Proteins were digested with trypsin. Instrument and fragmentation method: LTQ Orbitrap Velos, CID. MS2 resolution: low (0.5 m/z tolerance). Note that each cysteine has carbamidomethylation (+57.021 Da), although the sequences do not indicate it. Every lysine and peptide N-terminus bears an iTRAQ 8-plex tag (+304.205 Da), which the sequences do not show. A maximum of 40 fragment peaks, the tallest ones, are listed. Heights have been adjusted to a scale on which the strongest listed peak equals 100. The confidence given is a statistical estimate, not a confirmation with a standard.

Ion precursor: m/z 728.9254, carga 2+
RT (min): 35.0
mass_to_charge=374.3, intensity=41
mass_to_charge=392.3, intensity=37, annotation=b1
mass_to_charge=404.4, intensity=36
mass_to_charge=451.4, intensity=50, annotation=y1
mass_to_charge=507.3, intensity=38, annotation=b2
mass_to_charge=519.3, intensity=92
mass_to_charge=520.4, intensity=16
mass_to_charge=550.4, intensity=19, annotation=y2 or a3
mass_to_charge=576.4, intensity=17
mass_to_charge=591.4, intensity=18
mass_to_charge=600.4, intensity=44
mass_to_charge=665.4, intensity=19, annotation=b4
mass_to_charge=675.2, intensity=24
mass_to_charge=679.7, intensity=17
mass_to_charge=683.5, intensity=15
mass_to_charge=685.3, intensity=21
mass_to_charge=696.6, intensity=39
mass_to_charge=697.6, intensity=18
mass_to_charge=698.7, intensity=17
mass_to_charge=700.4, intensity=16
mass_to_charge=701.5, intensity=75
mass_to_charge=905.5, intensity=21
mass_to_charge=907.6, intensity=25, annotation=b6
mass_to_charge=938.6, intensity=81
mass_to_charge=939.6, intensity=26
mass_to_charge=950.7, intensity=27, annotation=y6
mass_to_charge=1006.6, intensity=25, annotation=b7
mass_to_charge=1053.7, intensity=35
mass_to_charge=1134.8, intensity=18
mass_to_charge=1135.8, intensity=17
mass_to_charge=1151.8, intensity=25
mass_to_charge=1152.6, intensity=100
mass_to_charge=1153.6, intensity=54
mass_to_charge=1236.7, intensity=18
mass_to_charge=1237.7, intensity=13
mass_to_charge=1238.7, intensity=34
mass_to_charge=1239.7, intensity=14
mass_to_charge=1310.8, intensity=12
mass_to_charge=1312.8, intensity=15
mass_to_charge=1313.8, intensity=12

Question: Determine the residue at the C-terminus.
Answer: Lysine, written K.

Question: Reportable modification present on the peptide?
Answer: No modifications to list.

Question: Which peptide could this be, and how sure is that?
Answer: SDASLEVK
Reliability: secure, 98%

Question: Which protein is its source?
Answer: MAP7 domain-containing protein 2 (Map7d2, D4A4L4, Rattus norvegicus), residues 585 to 592.